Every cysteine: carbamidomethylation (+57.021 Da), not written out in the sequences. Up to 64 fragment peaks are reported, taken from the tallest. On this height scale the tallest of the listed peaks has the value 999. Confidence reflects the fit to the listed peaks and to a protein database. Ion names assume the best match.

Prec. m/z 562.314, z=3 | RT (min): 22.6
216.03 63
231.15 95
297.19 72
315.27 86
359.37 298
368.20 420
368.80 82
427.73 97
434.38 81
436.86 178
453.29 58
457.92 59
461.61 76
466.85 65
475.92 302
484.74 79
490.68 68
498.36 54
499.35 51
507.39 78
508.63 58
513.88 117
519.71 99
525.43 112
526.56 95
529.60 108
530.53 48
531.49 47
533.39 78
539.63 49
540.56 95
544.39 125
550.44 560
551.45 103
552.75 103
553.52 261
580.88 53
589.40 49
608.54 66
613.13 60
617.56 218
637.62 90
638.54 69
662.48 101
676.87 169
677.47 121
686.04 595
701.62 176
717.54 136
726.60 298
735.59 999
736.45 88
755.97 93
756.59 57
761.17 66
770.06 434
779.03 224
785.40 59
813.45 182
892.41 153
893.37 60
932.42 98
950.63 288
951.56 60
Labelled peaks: 315.27 (b3), 368.20 (y6++), 434.38 (b4-H2O), 436.86 (y7++), 466.85 (b8-H2O++), 475.92 (b8++), 507.39 (y4-H2O), 525.43 (y4), 580.88 (b10++), 608.54 (y10-H2O++), 617.56 (y10++), 637.62 (b11++), 686.04 (y11++), 701.62 (b12++), 717.54 (y6-H2O), 726.60 (y12-H2O++), 735.59 (y6), 736.45 (y6 iso1), 770.06 (b13++), 813.45 (b7), 950.63 (b8), 951.56 (b8 iso1)
Shortlist:
- SKVHVFDHPLIQHK (confident, 99%)
PTMs: none
Formula: C78H121N23O19
Intensity explained: 53%
Bond coverage: 8 of 13
From protein: Uracil phosphoribosyltransferase (upp, A6QIV6)

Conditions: Derived from Staphylococcus aureus subsp. aureus str. Newman. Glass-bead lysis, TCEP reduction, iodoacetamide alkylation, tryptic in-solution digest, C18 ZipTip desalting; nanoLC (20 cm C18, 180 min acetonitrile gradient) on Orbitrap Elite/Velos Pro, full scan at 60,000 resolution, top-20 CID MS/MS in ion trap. Sample details: strain: Newman; material: cells; medium: chemically defined medium without methionine; treatment: methionine addition after methionine deprivation; dose: 10 mM methionine; time: 60 min after methionine addition; method: Orbitrap Elite, label-free. Peptides were generated by digestion with trypsin. Ions fragmented via CID. Fragment masses are of low resolution, good to about 0.5 m/z.